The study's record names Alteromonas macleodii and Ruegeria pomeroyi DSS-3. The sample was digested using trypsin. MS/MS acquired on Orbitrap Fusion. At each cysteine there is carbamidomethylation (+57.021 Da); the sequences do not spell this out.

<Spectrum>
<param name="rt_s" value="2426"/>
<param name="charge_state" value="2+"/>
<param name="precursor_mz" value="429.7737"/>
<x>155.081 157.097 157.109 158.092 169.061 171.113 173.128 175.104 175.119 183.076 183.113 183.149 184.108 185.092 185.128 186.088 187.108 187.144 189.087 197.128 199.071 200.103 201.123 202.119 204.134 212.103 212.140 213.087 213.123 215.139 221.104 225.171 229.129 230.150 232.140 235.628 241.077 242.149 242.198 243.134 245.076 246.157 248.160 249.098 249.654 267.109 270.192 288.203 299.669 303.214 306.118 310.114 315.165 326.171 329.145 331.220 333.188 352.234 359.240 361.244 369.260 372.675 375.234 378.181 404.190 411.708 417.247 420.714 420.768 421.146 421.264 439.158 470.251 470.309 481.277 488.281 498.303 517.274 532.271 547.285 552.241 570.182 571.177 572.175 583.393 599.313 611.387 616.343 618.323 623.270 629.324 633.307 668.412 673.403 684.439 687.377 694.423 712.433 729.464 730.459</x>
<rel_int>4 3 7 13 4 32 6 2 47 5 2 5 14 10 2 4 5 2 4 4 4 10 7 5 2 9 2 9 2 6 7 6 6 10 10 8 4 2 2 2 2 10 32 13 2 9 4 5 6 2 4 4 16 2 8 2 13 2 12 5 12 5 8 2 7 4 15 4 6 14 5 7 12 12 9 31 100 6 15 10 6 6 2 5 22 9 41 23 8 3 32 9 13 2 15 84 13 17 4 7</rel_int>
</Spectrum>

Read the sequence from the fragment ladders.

The precursor has m/z 429.7737 and charge 2+, which gives a neutral mass of 857.533 Da.

b ladder as read from the N-terminus, with a proton (1.007) as the base:
b2 270.192: +269.185 = maybe L/I + R; order not shown
b3 369.260: +99.068 = V
b4 498.303: +129.043 = E
b5 611.387: +113.084 = L/I
b6 712.433: +101.046 = T
Mass difference, last b ion to MH+ minus H2O: 128.10 = K

What the steps support is [gap 269.185]VELTK; they leave the rest open. Each L may be isoleucine.

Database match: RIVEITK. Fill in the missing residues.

269.185: RI, 269.185 by calculation
Whole peptide: calculated 857.533 Da, measured 857.533.

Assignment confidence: fairly confident, 95%
Fragment matches: 230.150 is y2-H2O | 242.198 is a2 | 248.160 is y2 | 249.654 is b4^2 | 270.192 is b2 | 352.234 is b3-NH3 | 361.244 is y3 | 369.260 is b3 | 420.768 is p-H2O^2 | 421.264 is p-NH3^2 | 470.309 is a4 | 481.277 is b4-NH3 | 498.303 is b4 | 583.393 is a5 | 611.387 is b5 | 684.439 is a6 | 694.423 is b6-H2O | 712.433 is b6
Likely also present: EHGDLSENAEYHSAR, 4+, precursor 429.44. Ions: 175.119 is y1 | 246.157 is y2 | 267.109 is b2 | 333.188 is y3 | 439.158 is b4 | 552.241 is b5 | 633.307 is y5